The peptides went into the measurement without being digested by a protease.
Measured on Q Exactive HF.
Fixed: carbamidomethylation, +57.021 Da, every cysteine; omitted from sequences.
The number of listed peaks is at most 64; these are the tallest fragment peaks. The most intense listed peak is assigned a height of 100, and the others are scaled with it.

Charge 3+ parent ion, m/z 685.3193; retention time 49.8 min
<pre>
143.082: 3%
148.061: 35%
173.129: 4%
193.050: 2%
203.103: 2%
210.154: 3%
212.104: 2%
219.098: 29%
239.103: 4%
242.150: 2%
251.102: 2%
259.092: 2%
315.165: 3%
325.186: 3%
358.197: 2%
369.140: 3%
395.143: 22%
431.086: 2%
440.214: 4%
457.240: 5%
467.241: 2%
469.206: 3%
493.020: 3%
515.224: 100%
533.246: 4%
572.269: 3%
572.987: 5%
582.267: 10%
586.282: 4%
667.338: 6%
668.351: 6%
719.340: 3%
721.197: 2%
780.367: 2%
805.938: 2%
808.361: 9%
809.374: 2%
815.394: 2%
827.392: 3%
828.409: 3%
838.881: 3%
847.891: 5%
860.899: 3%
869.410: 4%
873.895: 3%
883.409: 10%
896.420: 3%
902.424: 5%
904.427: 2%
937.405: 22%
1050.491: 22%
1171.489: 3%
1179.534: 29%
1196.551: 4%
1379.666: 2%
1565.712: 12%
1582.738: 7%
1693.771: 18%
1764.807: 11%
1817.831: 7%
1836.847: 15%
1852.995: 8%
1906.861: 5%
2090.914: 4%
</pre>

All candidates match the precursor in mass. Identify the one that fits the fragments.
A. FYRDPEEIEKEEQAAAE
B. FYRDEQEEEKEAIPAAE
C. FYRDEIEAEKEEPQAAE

FYRDPEEIEKEEQAAAE (A). Per candidate, the matched b and y ions number 12 for A, 6 for B and 6 for C.

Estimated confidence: 99%
Identified fragments: 148.06 y1, 219.10 y2, 1179.53 b9, 937.41 b7, 1050.49 b8, 1693.77 b13, 1565.71 b12, 1764.81 b14, 582.27 b4, 808.36 b6, 1817.83 b15-H2O, 469.21 b7++, 143.08 int AA, 873.90 b14-H2O++, 838.88 b13-NH3++, 780.37 a6, 467.24 b3, 259.09 int EE